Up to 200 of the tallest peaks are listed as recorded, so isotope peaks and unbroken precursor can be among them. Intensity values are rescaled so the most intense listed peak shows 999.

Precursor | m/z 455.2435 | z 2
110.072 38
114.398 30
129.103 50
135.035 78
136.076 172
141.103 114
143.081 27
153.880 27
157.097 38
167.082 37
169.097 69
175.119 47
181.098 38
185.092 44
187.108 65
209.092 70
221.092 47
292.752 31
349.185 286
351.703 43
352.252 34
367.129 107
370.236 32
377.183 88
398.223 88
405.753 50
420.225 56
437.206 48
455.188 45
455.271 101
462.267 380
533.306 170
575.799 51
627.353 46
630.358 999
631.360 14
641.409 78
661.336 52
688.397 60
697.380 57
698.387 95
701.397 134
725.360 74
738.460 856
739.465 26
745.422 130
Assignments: 175.119 y1, 181.098 a2, 209.092 b2, 349.185 a4, 377.183 b4, 462.267 y4, 533.306 y5, 701.397 y7
Match: [Gln->pyro-Glu]-QPPAASSLR
Est. probability: 98%
Mass error: +1.0 ppm
Explained intensity: 23%
Backbone bonds with an ion: 4 of 8
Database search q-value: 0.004
Protein's organism: Homo sapiens

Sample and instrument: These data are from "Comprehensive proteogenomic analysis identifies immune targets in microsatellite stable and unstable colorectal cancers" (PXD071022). Taxonomy: Homo sapiens. Conditions of this sample: material: primary tumor tissue (colon); clinical group: colorectal adenocarcinoma; extract: HLA class I peptides (W6/32 immunoprecipitation). Enzyme: none (no digestion step). Run on Orbitrap Ascend.